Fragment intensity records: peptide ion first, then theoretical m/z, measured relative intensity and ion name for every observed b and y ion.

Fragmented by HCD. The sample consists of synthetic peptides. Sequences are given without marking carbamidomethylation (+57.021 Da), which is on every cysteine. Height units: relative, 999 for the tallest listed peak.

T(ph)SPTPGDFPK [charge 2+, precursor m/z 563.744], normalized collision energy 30
147.113 / 30 "y1"
244.166 / 60 "y2"
330.671 / 20 "y6 2+"
391.234 / 40 "y3"
429.721 / 130 "y8 2+"
473.237 / 20 "y9 2+"
506.261 / 60 "y4"
563.282 / 999 "y5"
660.335 / 220 "y6"
761.383 / 130 "y7"
858.436 / 100 "y8"
945.468 / 70 "y9"

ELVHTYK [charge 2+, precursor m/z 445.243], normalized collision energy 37
147.113 / 999 "y1"
243.134 / 420 "b2"
274.645 / 579 "y4 2+"
310.176 / 490 "y2"
324.179 / 100 "y5 2+"
380.721 / 20 "y6 2+"
411.224 / 899 "y3"
479.261 / 60 "b4"
548.283 / 639 "y4"
580.309 / 40 "b5"
647.351 / 280 "y5"
743.372 / 30 "b6"
760.435 / 30 "y6"

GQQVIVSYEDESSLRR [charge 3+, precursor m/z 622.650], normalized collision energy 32
175.119 / 110 "y1"
186.087 / 270 "b2"
309.688 / 20 "y5 2+"
314.146 / 190 "b3"
374.209 / 130 "y6 2+"
413.214 / 60 "b4"
431.723 / 50 "y7 2+"
496.244 / 30 "y8 2+"
577.775 / 80 "y9 2+"
618.368 / 30 "y5"
621.291 / 400 "y10 2+"
670.826 / 629 "y11 2+"
727.368 / 999 "y12 2+"
747.411 / 90 "y6"
776.902 / 619 "y13 2+"
840.931 / 609 "y14 2+"
862.438 / 20 "y7"
991.480 / 20 "y8"
1241.576 / 40 "y10"

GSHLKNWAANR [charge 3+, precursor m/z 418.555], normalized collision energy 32
145.061 / 40 "b2"
175.119 / 250 "y1"
282.120 / 350 "b3"
289.162 / 130 "y2"
309.161 / 20 "y5 2+"
319.174 / 30 "b6 2+"
360.199 / 999 "y3"
366.183 / 20 "y6 2+"
395.204 / 160 "b4"
412.214 / 40 "b7 2+"
430.230 / 50 "y7 2+"
431.236 / 969 "y4"
447.733 / 10 "b8 2+"
486.772 / 20 "y8 2+"
523.299 / 40 "b5"
555.302 / 30 "y9 2+"
617.315 / 300 "y5"
637.342 / 40 "b6"
731.358 / 190 "y6"
859.453 / 60 "y7"

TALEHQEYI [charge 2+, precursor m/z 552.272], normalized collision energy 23
132.102 / 430 "y1"
173.092 / 380 "b2"
286.176 / 50 "b3"
295.165 / 420 "y2"
405.193 / 220 "b7 2+"
415.219 / 20 "b4"
424.208 / 20 "y3"
466.230 / 80 "y7 2+"
486.725 / 390 "b8 2+"
552.278 / 929 "b5"
680.336 / 70 "b6"
689.325 / 70 "y5"
809.379 / 999 "b7"
818.368 / 120 "y6"
931.452 / 470 "y7"
972.442 / 789 "b8"
1002.489 / 50 "y8"

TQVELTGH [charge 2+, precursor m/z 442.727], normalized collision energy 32
156.077 / 849 "y1"
213.098 / 699 "y2"
230.114 / 999 "b2"
314.146 / 609 "y3"
329.182 / 90 "b3"
427.230 / 420 "y4"
458.225 / 10 "b4"
556.273 / 400 "y5"
655.341 / 719 "y6"

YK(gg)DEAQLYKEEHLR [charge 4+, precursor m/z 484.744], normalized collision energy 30
136.074 / 759 "imm(Y)"
175.119 / 140 "y1"
213.135 / 40 "y3 2+"
277.656 / 40 "y4 2+"
288.203 / 190 "y2"
325.643 / 70 "b4 2+"
342.177 / 50 "y5 2+"
361.161 / 120 "b5 2+"
363.201 / 110 "y8 3+"
406.225 / 629 "y6 2+"
425.262 / 200 "y3"
429.567 / 30 "y10 3+"
487.756 / 999 "y7 2+"
510.923 / 90 "y12 3+"
521.235 / 110 "b3"
544.298 / 949 "y8 2+"
554.305 / 240 "y4"
591.636 / 70 "y13 3+"
608.328 / 390 "y9 2+"
627.312 / 110 "b9 2+"
643.846 / 230 "y10 2+"
650.278 / 220 "b4"
683.347 / 679 "y5"
708.367 / 90 "y11 2+"
721.315 / 340 "b5"
765.881 / 300 "y12 2+"
811.442 / 350 "y6"
849.374 / 170 "b6"
974.505 / 150 "y7"
1087.589 / 50 "y8"

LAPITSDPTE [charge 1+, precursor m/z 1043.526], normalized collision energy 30
249.108 / 140 "y2"
282.181 / 370 "b3"
346.161 / 999 "y3"
395.265 / 80 "b4"
461.188 / 220 "y4"
496.313 / 110 "b5"
649.268 / 170 "y6"
698.372 / 130 "b7"
859.404 / 679 "y8"